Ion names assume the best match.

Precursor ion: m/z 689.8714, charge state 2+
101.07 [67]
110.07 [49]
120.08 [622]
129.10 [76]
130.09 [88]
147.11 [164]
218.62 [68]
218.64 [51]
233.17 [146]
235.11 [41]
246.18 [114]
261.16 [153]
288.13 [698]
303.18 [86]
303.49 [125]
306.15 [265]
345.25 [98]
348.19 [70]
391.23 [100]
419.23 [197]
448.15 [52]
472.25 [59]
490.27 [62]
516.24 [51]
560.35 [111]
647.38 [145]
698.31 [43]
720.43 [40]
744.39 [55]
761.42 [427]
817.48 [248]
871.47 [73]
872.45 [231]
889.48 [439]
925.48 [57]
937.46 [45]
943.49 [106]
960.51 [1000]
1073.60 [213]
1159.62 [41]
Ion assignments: 147.11 -> y1 +K; 246.18 -> y2 +V; 345.25 -> y3 +V; 560.35 -> y5 +SQ; 647.38 -> y6 +S; 761.42 -> y7 +N; 889.48 -> y8 +Q; 960.51 -> y9 +A; 1073.60 -> y10 +L; 306.15 -> b3 +ASF; 419.23 -> b4 +L; 490.27 -> b5 +A; 129.10 -> y1-H2O; 130.09 -> y1-NH3; 744.39 -> y7-NH3; 871.47 -> y8-H2O; 872.45 -> y8-NH3; 943.49 -> y9-NH3; 288.13 -> b3-H2O; 472.25 -> b5-H2O; 391.23 -> a4; 233.17 -> internal FL-CO; 235.11 -> internal SF; 261.16 -> internal FL; 348.19 -> internal SFL; 101.07 -> imm Q; 120.08 -> imm F
Shortlist:
  ASFLAQNSSQVVK, 99%
Molecular formula: C60H99N17O20; Monoisotopic mass: 1377.7252 Da; Error: +2.2 ppm; Share of listed intensity explained: 86%; Bonds covered: 9 of 12; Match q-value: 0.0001; Taxon: Drosophila melanogaster; Observed mass: 1377.728 Da

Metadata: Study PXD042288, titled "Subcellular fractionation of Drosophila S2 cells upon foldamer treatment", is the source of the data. The material is from Drosophila melanogaster. Sample conditions: material: cultured cells; medium: Schneider's Drosophila medium; time: 48 h. Protease for the digest: trypsin. Peptides were fragmented with HCD and the spectra were recorded on Q Exactive HF.